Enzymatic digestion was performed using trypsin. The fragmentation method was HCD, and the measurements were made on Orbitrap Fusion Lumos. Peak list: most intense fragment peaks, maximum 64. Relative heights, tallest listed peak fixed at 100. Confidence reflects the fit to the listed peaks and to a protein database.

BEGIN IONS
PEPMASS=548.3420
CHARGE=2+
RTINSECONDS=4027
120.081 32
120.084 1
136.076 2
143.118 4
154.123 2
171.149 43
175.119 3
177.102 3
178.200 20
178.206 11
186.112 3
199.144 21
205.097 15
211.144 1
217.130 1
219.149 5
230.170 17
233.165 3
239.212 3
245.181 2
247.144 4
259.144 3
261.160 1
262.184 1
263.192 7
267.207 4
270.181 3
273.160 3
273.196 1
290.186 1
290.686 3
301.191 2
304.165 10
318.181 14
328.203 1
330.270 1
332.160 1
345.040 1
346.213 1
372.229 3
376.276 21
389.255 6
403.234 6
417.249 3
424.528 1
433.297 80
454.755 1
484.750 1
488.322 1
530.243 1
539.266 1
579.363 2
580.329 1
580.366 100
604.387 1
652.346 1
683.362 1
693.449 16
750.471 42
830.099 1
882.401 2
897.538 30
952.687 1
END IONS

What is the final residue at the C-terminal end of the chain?
K, lysine.

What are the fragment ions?
immonium F 120.081, a2 171.149, internal-FG-28 177.102, b2 199.144, internal-FG 205.097, internal-VF-28 219.149, whole tag 230.170, internal-LF-28 233.165, internal-VF 247.144, internal-LF 261.160, internal-VFG 304.165, internal-FGL 318.181, b3-18 328.203, b3 346.213, y1 376.276, b4 403.234, internal-VFGL 417.249, y2 433.297, y3 580.366, y4 693.449, y5 750.471, y6 897.538

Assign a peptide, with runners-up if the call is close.
VVFGLFGK(+229.16)
Posterior probability: 0.99

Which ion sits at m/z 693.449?
That peak, m/z 693.449, is y4: the last 4 residues (LFGK), charge 1+.

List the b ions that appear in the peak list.
b2, b3 and b4.